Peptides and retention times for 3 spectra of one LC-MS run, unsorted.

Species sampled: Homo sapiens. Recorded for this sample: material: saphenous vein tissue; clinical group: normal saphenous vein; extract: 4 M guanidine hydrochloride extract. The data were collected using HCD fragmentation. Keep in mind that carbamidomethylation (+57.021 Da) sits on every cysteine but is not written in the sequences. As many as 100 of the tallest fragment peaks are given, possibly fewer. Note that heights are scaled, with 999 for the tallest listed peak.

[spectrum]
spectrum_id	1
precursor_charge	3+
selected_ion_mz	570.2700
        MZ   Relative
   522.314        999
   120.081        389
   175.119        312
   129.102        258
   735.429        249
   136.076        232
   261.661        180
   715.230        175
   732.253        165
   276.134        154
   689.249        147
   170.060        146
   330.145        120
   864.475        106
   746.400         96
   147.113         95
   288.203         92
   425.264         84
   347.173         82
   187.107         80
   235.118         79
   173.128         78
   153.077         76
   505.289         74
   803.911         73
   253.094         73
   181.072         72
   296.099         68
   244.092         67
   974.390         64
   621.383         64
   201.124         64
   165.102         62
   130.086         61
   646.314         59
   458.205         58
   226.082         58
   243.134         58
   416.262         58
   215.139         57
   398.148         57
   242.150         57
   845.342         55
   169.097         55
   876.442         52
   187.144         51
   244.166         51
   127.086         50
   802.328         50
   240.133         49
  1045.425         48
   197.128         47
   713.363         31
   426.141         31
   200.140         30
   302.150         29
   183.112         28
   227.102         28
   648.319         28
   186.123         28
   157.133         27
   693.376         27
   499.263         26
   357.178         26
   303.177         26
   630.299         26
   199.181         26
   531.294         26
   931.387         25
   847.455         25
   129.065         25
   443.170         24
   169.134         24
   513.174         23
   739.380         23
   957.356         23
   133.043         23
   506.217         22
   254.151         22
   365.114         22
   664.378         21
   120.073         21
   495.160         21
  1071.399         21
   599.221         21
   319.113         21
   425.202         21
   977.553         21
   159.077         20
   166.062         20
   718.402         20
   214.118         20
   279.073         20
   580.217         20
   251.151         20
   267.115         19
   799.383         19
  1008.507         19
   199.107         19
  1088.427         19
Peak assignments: y1 +R = 175.119, y2 +L = 288.203, y3 +H = 425.264, y4 +P = 522.314, y4 2+ = 261.661, y5 +V = 621.383, y6 +N = 735.429, y7 +E = 864.475, y8 +L = 977.553, b1 +[Carbamyl]-H = 181.072, b2 +D = 296.099, b3 +F = 443.170, b6 +SSD = 732.253, b7 +L = 845.342, b8 +E = 974.390, b9 +N = 1088.427, y4-NH3 = 505.289, y6-NH3 = 718.402, b5-H2O = 599.221, b9-NH3 = 1071.399, a1 = 153.077, internal-VP-CO = 169.134, internal-NV-CO = 186.123, internal-VP = 197.128, internal-NV = 214.118, internal-LE-CO = 215.139, internal-EN-H2O = 226.082, internal-PH = 235.118, internal-LE = 243.134, internal-EN = 244.092, internal-HL = 251.151, internal-LEN = 357.178, imm(F) = 120.081
Top hit: [Carbamyl]-HDFSSDLENVPHLR
Certainty: 99%
Close rivals: none found
RT (min): 116.4

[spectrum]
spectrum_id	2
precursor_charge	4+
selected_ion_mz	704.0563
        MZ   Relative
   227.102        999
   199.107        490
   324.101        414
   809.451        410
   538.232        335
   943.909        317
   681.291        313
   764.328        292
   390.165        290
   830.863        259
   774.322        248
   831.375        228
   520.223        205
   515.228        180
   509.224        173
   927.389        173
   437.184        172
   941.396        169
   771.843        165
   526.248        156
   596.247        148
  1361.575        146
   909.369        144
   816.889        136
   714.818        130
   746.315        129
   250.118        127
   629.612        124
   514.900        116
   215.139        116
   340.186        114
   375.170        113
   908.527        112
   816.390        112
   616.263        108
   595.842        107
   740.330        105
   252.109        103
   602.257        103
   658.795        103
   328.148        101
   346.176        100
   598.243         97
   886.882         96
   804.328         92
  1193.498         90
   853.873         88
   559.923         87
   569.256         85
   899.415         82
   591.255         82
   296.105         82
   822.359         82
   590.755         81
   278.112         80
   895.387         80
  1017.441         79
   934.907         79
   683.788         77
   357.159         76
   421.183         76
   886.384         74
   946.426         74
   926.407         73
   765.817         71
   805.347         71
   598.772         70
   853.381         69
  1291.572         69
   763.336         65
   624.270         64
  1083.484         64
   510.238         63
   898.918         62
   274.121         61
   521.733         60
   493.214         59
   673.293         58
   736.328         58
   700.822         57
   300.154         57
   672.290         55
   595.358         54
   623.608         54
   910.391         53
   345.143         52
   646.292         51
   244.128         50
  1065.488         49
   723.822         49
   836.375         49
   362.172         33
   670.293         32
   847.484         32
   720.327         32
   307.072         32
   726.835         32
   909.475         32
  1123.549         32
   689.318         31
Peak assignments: y2 +YY = 345.143, y4 +HN = 596.247, y7 +HHA = 941.396, y9 +HN[Deamidated] = 1193.498, y11 +PA = 1361.575, y11 2+ = 681.291, y13 2+ +GE = 774.322, y14 2+ +L = 830.863, y15 2+ +E = 895.387, y16 2+ +P = 943.909, y16 3+ = 629.612, b2 +YC = 324.101, b3 +L = 437.184, b4 +T = 538.232, b6 +PE = 764.328, b7 +Y = 927.389, y13-NH3 2+ = 765.817, y14-NH3 2+ = 822.359, y15-H2O 2+ = 886.384, y15-NH3 2+ = 886.882, y16-H2O 2+ = 934.907, b4-H2O = 520.223, b6-H2O = 746.315, b7-H2O = 909.369, a2 = 296.105, a4 = 510.238, a6 = 736.328, internal-ELG = 300.154, internal-TPE = 328.148, internal-PEL = 340.186, internal-CLT-H2O = 357.159, internal-CLT = 375.170, internal-PEY = 390.165, internal-PAHN[Deamidated] = 421.183, internal-PELGE = 526.248, internal-PEYPE = 616.263
Top hit: YCLTPEYPELGEPAHN[Deamidated]HHAHNYY
Certainty: 99%
Close rivals: none found
RT (min): 96.8

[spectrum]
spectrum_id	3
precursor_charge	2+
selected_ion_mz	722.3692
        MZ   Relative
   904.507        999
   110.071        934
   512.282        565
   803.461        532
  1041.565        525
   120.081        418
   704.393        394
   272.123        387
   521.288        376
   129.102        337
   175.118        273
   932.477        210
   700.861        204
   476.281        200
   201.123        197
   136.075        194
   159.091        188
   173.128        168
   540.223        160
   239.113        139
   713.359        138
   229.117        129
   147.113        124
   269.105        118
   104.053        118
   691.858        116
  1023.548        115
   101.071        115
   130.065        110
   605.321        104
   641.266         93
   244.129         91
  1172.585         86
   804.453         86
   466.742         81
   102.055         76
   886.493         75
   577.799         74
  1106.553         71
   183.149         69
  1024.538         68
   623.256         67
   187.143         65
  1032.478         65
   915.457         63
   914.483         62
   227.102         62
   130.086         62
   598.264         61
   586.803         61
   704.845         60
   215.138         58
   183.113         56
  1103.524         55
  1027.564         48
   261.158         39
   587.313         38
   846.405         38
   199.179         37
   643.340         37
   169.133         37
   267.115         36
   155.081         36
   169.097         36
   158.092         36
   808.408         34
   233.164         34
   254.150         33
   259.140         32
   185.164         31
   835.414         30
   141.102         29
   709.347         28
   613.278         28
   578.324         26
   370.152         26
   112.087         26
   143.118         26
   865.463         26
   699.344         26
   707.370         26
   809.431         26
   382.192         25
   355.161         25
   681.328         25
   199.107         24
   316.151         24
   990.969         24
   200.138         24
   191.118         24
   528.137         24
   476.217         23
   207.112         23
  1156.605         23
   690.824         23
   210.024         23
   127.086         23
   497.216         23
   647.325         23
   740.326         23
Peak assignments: y1 +R = 175.118, y4 +SLT = 476.281, y5 +E = 605.321, y6 +V = 704.393, y7 +V = 803.461, y8 +T = 904.507, y9 +H = 1041.565, y9 2+ = 521.288, y10 2+ +M = 586.803, y11 2+ +L = 643.340, b2 +[Carbamyl]-DL = 272.123, b4 +MH = 540.223, b5 +T = 641.266, b6 +V = 740.326, y1-NH3 = 158.092, y2-NH3 = 259.140, y5-H2O = 587.313, y8-H2O = 886.493, y9-H2O = 1023.548, y9-NH3 = 1024.538, y9-H2O 2+ = 512.282, y10-H2O 2+ = 577.799, b5-H2O = 623.256, a2 = 244.129, a5 = 613.278, p-H2O 2+ = 713.359, internal-TV-CO = 173.128, internal-TV-H2O = 183.113, internal-LT-CO = 187.143, internal-TV = 201.123, internal-LT = 215.138, internal-VE = 229.117, internal-HT = 239.113, internal-MH = 269.105, internal-VES = 316.151, internal-MHT = 370.152, internal-LMH = 382.192, imm(E) = 102.055, imm(M) = 104.053, imm(H) = 110.071, imm(R-NH3) = 112.087
Top hit: [Carbamyl]-DLMHTVVESLTR
Certainty: 99%
Close rivals: none found
RT (min): 207.8